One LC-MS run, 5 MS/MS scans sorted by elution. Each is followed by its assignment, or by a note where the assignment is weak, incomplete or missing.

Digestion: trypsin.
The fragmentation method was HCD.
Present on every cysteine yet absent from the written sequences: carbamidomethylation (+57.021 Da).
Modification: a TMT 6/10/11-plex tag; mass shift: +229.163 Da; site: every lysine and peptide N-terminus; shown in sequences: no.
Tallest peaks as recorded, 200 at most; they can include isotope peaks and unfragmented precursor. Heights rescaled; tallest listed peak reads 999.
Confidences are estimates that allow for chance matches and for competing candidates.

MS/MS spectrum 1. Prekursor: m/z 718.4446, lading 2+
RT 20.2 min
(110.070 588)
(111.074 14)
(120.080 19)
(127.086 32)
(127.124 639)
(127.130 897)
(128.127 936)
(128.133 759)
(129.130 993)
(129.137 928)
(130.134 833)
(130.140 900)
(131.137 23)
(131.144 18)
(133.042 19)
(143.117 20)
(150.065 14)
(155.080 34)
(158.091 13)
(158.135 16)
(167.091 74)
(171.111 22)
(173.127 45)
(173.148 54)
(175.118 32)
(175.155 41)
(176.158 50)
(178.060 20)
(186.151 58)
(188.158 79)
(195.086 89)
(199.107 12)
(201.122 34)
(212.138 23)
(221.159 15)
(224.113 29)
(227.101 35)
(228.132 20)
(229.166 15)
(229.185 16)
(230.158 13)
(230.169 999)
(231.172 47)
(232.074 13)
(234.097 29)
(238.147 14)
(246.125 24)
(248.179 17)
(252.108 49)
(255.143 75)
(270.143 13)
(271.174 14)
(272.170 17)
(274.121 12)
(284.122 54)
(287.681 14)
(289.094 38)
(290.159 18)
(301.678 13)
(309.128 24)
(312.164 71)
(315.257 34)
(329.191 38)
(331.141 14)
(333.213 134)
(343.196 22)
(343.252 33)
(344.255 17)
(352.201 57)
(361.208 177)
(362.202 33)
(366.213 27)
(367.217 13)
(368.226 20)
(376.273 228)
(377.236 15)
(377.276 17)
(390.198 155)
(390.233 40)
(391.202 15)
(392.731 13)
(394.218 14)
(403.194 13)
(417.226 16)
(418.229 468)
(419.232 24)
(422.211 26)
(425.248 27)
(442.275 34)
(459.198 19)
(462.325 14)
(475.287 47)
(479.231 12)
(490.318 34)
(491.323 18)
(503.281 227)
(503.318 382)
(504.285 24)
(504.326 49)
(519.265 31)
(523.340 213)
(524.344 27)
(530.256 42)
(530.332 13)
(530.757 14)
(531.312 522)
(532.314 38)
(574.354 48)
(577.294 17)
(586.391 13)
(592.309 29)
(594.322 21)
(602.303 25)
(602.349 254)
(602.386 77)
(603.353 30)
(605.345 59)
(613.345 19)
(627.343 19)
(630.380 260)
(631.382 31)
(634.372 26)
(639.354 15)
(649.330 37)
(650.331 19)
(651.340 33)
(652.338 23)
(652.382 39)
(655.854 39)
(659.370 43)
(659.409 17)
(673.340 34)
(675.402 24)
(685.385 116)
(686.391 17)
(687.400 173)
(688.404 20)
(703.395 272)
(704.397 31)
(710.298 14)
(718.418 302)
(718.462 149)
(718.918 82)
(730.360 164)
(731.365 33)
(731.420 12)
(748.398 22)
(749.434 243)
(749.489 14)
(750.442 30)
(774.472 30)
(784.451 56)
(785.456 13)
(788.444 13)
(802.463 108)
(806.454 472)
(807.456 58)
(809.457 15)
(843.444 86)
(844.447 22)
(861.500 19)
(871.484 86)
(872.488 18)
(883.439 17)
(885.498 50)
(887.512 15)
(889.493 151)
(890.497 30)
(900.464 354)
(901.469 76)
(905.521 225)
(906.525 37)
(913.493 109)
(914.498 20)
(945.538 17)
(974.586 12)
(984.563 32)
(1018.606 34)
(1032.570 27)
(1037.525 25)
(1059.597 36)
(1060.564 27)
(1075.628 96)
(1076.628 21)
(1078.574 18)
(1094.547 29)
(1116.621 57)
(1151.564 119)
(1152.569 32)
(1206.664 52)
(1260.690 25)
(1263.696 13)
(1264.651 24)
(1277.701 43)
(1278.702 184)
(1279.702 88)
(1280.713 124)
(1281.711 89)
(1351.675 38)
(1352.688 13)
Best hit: no peptide assigned
Measured neutral mass: 1434.875 Da

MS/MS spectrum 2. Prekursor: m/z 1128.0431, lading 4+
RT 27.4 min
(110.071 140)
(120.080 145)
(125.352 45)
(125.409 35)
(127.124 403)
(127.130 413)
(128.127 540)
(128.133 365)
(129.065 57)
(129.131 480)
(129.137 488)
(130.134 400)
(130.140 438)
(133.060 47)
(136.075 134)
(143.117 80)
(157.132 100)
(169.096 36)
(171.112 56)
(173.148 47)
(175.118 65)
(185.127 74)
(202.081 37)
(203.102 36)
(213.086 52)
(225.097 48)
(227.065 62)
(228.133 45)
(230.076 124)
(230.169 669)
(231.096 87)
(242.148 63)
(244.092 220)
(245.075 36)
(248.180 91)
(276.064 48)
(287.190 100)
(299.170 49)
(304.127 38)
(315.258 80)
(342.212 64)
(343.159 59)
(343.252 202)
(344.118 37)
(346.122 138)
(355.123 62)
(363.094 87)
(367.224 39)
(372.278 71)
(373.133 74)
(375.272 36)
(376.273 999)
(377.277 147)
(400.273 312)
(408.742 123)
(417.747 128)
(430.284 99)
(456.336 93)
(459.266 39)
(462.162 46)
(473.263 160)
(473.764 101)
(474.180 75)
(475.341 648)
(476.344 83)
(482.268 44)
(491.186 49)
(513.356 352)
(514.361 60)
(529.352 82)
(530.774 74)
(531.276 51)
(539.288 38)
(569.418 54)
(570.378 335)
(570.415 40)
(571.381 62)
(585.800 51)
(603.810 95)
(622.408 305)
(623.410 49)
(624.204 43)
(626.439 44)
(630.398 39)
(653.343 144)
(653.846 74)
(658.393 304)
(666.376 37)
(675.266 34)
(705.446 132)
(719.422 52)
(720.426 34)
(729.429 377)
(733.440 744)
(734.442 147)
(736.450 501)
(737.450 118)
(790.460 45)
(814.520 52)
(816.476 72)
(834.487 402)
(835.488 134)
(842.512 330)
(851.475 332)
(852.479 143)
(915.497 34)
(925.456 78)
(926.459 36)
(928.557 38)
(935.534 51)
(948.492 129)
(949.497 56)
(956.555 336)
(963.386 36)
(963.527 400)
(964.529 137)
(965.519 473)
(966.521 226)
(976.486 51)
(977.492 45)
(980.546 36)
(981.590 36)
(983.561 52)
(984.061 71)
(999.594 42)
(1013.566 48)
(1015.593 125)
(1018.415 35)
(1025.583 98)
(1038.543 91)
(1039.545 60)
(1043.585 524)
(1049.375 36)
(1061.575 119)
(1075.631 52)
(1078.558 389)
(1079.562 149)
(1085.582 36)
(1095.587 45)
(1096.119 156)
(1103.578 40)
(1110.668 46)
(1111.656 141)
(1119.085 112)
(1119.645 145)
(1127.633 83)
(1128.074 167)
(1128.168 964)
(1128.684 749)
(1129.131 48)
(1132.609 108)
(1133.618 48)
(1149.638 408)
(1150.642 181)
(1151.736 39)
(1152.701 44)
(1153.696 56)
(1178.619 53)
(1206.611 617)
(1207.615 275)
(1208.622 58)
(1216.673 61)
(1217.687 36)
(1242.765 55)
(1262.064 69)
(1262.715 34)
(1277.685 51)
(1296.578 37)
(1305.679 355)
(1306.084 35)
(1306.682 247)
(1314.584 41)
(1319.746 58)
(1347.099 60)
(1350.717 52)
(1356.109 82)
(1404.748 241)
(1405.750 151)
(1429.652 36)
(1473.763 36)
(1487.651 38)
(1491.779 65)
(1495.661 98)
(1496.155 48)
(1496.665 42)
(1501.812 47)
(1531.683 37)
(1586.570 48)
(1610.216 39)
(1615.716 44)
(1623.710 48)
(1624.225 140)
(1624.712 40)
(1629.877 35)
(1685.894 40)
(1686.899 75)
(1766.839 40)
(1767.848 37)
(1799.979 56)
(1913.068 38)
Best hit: no peptide assigned
Measured neutral mass: 4508.143 Da

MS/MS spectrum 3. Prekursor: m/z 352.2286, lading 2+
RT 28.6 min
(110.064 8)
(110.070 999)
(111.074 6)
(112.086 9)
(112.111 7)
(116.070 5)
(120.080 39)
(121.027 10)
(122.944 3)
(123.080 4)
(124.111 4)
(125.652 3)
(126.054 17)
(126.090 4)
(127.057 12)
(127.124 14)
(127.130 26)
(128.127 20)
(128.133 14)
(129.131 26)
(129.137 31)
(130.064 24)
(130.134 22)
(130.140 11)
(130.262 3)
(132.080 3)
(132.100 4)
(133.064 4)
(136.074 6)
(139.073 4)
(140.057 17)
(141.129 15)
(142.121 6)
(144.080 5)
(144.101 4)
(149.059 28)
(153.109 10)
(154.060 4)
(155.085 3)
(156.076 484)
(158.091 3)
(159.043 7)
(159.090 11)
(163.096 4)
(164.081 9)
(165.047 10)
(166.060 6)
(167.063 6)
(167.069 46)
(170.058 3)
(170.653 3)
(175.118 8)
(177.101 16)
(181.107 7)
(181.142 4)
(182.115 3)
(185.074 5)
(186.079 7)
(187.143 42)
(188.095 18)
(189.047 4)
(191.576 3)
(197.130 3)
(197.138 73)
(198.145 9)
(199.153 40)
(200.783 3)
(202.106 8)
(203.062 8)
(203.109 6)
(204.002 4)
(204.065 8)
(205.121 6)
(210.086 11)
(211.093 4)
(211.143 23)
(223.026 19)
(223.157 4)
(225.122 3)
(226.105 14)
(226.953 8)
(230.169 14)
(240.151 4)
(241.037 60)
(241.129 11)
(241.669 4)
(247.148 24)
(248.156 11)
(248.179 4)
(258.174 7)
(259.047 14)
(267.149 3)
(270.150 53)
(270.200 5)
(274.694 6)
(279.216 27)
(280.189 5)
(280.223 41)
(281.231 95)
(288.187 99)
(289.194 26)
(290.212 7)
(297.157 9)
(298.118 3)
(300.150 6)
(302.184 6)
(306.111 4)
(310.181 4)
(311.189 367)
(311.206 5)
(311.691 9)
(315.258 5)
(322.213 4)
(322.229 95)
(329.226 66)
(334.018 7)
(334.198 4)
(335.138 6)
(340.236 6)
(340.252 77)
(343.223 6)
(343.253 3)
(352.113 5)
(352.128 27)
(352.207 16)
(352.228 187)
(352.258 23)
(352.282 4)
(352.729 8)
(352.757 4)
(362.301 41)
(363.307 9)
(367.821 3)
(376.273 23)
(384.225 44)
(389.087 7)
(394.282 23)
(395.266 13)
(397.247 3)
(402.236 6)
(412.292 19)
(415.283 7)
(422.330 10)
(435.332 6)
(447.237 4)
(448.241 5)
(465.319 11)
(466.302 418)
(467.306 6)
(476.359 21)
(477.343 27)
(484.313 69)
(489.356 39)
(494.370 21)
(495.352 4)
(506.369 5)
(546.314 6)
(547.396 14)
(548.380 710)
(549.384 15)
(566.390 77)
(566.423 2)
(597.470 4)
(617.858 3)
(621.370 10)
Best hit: unassigned
Measured neutral mass: 702.443 Da

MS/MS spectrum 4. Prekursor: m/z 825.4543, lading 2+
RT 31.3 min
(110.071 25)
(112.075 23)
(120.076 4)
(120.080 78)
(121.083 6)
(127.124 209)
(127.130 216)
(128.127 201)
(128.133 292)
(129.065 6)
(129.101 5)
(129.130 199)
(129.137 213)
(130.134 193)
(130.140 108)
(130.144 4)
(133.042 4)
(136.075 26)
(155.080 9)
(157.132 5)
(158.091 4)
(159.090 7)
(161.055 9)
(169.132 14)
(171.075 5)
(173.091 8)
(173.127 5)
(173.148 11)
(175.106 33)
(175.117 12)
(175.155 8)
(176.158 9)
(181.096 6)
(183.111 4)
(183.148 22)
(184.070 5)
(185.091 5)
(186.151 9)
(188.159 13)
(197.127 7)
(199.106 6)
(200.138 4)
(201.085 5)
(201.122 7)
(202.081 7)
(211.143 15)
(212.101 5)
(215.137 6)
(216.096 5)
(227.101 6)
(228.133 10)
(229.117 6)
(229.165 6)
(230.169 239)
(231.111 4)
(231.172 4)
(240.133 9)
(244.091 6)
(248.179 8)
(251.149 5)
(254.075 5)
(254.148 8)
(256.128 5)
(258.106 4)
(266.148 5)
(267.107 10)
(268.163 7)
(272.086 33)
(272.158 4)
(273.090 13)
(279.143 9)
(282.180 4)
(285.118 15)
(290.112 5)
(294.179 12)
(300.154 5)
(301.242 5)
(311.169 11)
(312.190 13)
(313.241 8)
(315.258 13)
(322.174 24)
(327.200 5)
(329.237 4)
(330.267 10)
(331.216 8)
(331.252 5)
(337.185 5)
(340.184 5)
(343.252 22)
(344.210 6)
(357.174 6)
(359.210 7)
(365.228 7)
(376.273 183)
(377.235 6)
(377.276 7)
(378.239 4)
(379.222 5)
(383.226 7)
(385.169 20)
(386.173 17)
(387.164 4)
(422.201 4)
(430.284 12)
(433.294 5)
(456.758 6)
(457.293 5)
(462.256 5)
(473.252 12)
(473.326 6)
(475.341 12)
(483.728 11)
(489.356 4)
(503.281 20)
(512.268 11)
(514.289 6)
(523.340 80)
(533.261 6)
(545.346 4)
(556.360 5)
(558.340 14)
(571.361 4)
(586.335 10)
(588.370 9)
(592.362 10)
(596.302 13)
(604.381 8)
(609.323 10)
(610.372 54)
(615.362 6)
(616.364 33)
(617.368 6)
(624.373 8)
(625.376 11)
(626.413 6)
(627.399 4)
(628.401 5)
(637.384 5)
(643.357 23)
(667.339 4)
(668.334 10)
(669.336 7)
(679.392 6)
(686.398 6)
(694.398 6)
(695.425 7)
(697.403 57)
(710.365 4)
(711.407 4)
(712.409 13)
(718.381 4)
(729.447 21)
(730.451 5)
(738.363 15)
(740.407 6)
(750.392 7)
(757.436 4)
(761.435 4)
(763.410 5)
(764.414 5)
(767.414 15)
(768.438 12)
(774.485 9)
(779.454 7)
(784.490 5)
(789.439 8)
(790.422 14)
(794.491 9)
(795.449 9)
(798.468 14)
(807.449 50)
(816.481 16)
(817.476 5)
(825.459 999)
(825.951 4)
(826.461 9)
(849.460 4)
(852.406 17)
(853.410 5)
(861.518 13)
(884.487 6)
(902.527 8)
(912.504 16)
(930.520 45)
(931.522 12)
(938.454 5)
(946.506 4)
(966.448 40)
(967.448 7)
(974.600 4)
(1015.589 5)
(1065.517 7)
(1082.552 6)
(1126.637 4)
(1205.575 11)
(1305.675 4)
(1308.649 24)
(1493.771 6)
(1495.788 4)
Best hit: unidentified
Measured neutral mass: 1648.894 Da

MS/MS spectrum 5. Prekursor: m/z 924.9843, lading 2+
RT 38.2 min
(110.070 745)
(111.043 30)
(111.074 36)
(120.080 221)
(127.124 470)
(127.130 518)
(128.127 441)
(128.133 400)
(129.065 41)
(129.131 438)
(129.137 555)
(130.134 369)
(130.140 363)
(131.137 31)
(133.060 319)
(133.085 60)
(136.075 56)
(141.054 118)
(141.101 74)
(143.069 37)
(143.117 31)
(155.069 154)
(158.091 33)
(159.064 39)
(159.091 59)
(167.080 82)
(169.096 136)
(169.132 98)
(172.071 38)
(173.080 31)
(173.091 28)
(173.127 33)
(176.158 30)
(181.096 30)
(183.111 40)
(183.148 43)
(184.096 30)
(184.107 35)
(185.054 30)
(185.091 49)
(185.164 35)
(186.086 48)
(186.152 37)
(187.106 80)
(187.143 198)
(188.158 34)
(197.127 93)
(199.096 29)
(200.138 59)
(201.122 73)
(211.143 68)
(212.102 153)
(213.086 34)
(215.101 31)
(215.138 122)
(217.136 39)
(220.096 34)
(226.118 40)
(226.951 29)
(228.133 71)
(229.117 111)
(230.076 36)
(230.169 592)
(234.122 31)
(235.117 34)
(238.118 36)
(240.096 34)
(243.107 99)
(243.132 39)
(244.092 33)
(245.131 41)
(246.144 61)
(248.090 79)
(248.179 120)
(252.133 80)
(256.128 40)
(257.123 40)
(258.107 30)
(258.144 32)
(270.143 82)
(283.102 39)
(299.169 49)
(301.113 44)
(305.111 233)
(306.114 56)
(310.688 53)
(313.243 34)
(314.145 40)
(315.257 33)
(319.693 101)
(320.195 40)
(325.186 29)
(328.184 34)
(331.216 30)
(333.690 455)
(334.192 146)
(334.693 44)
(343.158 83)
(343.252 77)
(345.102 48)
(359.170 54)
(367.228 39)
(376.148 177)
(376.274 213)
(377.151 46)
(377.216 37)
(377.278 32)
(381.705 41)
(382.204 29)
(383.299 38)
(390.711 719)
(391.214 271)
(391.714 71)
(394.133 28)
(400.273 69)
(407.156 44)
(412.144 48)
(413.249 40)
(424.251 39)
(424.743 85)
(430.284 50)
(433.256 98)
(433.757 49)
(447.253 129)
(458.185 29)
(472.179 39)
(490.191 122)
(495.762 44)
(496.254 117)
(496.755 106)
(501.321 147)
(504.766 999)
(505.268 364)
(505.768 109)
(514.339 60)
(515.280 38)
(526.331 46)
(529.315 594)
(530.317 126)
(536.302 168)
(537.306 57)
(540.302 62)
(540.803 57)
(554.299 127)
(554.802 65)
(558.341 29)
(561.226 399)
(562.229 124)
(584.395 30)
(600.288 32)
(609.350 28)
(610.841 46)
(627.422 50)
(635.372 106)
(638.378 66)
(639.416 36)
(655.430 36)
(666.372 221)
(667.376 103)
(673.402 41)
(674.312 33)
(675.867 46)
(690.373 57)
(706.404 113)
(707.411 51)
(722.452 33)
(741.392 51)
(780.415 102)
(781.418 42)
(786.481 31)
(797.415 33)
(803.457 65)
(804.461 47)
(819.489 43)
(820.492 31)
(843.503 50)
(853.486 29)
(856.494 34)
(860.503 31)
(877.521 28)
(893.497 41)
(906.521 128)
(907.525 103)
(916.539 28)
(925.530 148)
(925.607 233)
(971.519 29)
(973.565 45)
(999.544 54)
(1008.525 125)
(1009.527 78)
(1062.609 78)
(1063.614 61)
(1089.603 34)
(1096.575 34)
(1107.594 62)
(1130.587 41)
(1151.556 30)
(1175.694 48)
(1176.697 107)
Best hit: not identified
Measured neutral mass: 1847.954 Da